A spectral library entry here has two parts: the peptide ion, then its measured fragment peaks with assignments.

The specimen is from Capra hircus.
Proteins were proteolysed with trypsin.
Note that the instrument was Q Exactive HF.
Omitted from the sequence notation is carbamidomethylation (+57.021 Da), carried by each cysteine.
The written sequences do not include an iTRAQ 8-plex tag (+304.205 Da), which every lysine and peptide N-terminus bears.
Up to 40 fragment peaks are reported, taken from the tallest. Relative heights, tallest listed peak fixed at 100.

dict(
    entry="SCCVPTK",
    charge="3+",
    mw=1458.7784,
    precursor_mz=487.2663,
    mz=[110.071, 129.103, 133.043, 136.076, 139.087, 141.104, 145.100, 147.108, 153.109, 171.113, 178.065, 196.625, 201.183, 203.185, 205.191, 219.194, 221.195, 222.132, 223.201, 256.642, 265.647, 267.634, 305.211, 323.220, 325.211, 374.233, 392.243, 451.316, 461.263, 524.280, 530.288, 547.349, 552.279, 552.362, 562.348, 569.299, 621.296, 649.415, 684.308, 712.307],
    intensity=[58, 17, 99, 15, 14, 25, 25, 33, 100, 18, 18, 17, 75, 23, 19, 67, 17, 18, 13, 19, 38, 21, 44, 14, 14, 39, 54, 60, 27, 16, 15, 19, 33, 37, 19, 13, 70, 58, 32, 34],
    ann=["", "", "imm(C(cam))", "", "", "", "", "", "", "", "", "", "", "", "", "", "", "", "", "", "", "", "intact tag", "", "y3^2", "", "b1", "y1", "", "a2", "", "", "b2", "y2", "", "", "", "y3", "a3", "b3"]
)
Confidence: secure, 98%

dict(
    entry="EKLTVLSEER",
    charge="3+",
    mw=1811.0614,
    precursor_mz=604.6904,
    mz=[102.055, 110.071, 112.087, 139.087, 141.092, 143.108, 145.101, 147.109, 149.116, 157.097, 158.093, 159.103, 163.112, 169.133, 175.119, 201.182, 203.183, 205.190, 219.192, 221.194, 223.201, 304.161, 305.209, 433.777, 434.249, 451.319, 490.320, 520.231, 531.840, 540.839, 589.367, 590.376, 633.315, 732.389, 754.434, 833.441, 903.525, 946.522, 1061.612, 1203.671],
    intensity=[19, 57, 18, 23, 31, 16, 40, 52, 18, 18, 15, 37, 29, 22, 100, 91, 74, 53, 48, 36, 21, 55, 37, 25, 49, 21, 24, 19, 22, 23, 17, 20, 23, 21, 38, 28, 71, 26, 20, 18],
    ann=["imm(E)", "", "imm(R-NH3)", "", "", "", "", "", "", "", "y1-NH3", "", "", "", "y1", "", "", "", "", "", "", "y2", "intact tag", "b2^2", "b1", "", "b3^2", "y4", "b4-H2O^2", "b4^2", "", "b5^2", "y5", "y6", "", "y7", "", "y8", "", ""]
)
Confidence: secure, 99%

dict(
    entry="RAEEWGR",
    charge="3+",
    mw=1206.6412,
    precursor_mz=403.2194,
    mz=[100.051, 102.055, 112.087, 130.065, 145.100, 153.108, 158.093, 159.092, 163.112, 173.092, 175.119, 177.148, 178.151, 201.182, 215.114, 231.158, 232.141, 304.225, 317.202, 322.235, 331.199, 381.722, 384.168, 395.720, 418.221, 444.283, 474.764, 515.320, 526.275, 529.249, 530.264, 531.277, 533.279, 547.263, 644.356, 658.298, 676.308, 747.344, 790.433, 886.422],
    intensity=[8, 38, 34, 40, 8, 100, 27, 77, 8, 13, 40, 7, 8, 8, 13, 23, 19, 8, 29, 12, 26, 44, 8, 25, 41, 42, 12, 14, 13, 10, 11, 9, 8, 29, 10, 8, 14, 24, 7, 8],
    ann=["", "imm(E)", "imm(R-NH3)", "", "", "", "y1-NH3", "imm(W)", "", "", "y1", "", "", "", "y2-NH3", "b1^2", "y2", "", "", "", "b3^2", "", "", "b4^2", "y3", "", "", "b2-NH3", "", "y4-H2O", "", "", "", "y4", "b3-NH3", "y5-H2O", "y5", "y6", "b4", ""]
)
Confidence: secure, 99%

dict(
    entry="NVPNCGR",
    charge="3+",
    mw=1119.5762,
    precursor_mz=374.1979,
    mz=[122.944, 153.108, 171.394, 171.416, 227.423, 419.251, 464.192, 483.986, 506.215, 603.267],
    intensity=[13, 52, 13, 15, 21, 100, 13, 13, 26, 48],
    ann=["", "", "", "", "", "b1", "", "", "y4", "y5"]
)
Confidence: probable, 95%